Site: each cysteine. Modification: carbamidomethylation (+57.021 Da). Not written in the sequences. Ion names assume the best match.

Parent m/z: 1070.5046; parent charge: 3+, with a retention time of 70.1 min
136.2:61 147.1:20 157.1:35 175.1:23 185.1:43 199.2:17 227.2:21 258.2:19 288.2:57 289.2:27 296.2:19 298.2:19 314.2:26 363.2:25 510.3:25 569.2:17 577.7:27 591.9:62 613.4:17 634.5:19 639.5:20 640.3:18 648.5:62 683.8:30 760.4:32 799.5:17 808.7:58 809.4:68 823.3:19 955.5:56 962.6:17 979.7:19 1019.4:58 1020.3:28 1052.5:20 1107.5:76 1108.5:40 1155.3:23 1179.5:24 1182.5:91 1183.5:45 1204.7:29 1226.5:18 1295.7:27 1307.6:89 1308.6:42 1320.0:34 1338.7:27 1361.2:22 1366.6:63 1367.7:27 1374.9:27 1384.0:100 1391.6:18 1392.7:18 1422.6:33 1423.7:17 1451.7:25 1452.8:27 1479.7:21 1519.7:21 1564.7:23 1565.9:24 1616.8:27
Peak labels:
mz,ion
175.1,y1 +R
288.2,y2 +I
1307.6,y12
1422.6,y13 +D
1519.7,y14 +P
760.4,y14++
1479.7,y26++
1182.5,b21++
157.1,y1-H2O
1616.8,y15-NH3
1452.8,b27-H2O++
1308.6,y12 iso1
1423.7,y13 iso1
Assignment: GHGDSVDQLCWHPSNPDLFVTASGDKTIR
Probability correct: 90%
Mass error: -2.4 ppm
Backbone bonds with an ion: 7 of 28
Source protein: THO complex subunit 3 (THOC3, Q96J01)
Protein's organism: Homo sapiens
Measured neutral mass: 3208.492 Da
Order not fixed by the main ion series: G1-G3, D4-N15, L18-T21, A22-T27

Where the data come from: Sample from Homo sapiens. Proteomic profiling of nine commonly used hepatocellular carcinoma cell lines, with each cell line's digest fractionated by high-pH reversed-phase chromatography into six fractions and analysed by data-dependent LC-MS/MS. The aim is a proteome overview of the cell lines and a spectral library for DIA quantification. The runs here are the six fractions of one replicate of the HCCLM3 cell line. Recorded for this sample: run type: fraction series; strain: HCCLM3; material: cultured cells; health: hepatocellular carcinoma; medium: DMEM with 10% fetal bovine serum; extract: whole-cell lysate tryptic peptides, high-pH reversed-phase fractionated; fraction: 3. The proteins had been digested by trypsin. Spectra were recorded on Q Exactive HF using HCD fragmentation. Fragment masses are of low resolution, good to about 0.5 m/z.